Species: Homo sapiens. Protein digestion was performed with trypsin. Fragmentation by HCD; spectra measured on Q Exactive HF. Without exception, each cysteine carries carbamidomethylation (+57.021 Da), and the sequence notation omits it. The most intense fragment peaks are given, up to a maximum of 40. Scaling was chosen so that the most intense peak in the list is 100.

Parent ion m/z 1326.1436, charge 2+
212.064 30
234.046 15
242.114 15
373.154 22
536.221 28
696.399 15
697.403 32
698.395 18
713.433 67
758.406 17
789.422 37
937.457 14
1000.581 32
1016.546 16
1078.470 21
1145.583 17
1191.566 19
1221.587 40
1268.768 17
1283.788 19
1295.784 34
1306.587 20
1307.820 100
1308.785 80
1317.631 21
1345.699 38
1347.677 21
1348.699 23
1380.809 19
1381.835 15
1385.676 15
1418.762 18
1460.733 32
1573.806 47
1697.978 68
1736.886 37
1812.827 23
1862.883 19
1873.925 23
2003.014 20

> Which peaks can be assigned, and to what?
- y6, 789.422
- y8, 1016.546
- y9, 1145.583
- y11, 1345.699
- y12, 1460.733
- y13, 1573.806
- y14, 1736.886
- y15, 1873.925
- y15++, 937.457
- y16, 2003.014
- b3, 242.114
- b4, 373.154
- b5, 536.221
- b9, 1078.470
- b10, 1191.566
- b11, 1306.587
- b16, 1862.883
- prec-NH3++, 1317.631

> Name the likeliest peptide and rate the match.
(ac)-AAGMYLEHYLDSIENLPFELQR
Confidence: 0.99

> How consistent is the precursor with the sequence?
The calculated m/z comes out at 1326.1441, for an error of -0.4 ppm.

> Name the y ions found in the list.
y6, y8, y9, y11, y12, y13, y14, y15 and y16.

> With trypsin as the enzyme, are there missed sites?
Count: 0.